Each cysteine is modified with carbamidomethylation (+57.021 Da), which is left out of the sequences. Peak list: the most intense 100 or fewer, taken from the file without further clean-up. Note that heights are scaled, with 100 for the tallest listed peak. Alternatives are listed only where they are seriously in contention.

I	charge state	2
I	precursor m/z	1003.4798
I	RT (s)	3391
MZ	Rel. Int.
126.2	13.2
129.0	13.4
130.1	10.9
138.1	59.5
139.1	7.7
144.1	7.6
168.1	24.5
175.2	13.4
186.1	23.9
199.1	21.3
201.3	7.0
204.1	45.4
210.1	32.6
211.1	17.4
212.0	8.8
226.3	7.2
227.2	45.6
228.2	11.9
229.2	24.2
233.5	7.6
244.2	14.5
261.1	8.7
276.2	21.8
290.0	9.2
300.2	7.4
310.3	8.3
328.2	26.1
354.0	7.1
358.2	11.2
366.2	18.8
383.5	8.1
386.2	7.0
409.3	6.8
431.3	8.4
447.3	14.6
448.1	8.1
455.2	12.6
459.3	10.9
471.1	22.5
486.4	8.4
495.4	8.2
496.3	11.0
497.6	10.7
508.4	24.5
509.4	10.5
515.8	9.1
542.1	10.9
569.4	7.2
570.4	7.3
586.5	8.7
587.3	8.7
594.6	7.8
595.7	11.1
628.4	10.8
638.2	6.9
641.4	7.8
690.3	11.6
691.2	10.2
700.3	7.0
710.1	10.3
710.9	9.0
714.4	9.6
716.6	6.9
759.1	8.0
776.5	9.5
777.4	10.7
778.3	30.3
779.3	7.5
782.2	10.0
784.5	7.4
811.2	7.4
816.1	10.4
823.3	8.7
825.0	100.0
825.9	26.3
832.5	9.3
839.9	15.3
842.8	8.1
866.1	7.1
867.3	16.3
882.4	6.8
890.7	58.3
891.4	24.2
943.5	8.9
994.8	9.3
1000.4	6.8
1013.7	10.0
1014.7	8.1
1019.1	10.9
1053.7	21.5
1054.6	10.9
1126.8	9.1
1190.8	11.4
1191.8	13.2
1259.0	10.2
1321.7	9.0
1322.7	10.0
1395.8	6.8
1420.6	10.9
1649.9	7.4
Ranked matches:
1) IIMPMVMHTEAEDVSFR, probability 99%
Modifications: none
Molecular formula: C87H140N22O26S3
Theoretical neutral mass: 2004.9471 Da
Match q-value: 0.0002
Protein match: Neurexin-3 (NRXN3, Q9Y4C0)
Observed mass: 2004.945 Da
Order not shown by the fragments: T9-E10, A11-D13, S15-F16
Fragment ions:
175.2 y1
409.3 y3
508.4 y4
823.3 y7
1053.7 y9
1190.8 y10
595.7 y10++
1321.7 y11
1420.6 y12
776.5 y13++
825.0 y14++
890.7 y15++
227.2 b2
358.2 b3
455.2 b4
586.5 b5
199.1 a2
994.8 parent-H2O++
509.4 y4 isotope

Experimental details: Organism of origin: Homo sapiens. Conditions of this sample: material: cerebrospinal fluid; time: first demyelinating attack. For digestion, trypsin was used. The instrument used was Orbitrap Fusion. MS2 resolution: low (0.5 m/z tolerance).